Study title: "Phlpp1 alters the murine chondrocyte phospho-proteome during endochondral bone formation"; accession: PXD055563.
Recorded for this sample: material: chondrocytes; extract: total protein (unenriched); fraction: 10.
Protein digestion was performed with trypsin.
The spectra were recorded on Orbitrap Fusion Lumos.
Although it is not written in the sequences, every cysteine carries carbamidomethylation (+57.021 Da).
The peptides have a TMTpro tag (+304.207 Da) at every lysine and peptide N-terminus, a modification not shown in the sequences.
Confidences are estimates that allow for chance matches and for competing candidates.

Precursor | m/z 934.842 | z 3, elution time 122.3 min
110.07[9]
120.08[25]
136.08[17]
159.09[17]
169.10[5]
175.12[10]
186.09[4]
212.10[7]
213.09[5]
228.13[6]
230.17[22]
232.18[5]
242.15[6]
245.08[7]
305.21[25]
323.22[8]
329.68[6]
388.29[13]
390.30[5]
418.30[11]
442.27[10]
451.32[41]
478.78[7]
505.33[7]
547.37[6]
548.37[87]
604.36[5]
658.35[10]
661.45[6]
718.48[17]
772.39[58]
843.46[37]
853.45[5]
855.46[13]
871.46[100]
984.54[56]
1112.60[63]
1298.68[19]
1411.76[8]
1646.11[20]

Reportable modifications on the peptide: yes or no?
Negative.

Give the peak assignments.
451.32  y1+ +K
548.37  y2+ +P
661.45  y3+ +L
718.48  y4+ +G
442.27  b1+ +H
658.35  b3+ +TD
329.68  b3++
772.39  b4+ +N
871.46  b5+ +V
984.54  b6+ +I
1112.60  b7+ +Q
1298.68  b8+ +W
1411.76  b9+ +L
853.45  b5-H2O+
843.46  a5+
186.09  internal NA
228.13  internal LN
242.15  internal IQ
245.08  internal DE
110.07  H immonium
159.09  W immonium
305.21  tag ion

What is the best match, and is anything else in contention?
HTDNVIQWLNAMDEIGLPK (0.99)

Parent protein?
Ras GTPase-activating-like protein IQGAP1 (Iqgap1, Q9JKF1), residues 112 to 130; number of other genes with the same peptide: 1.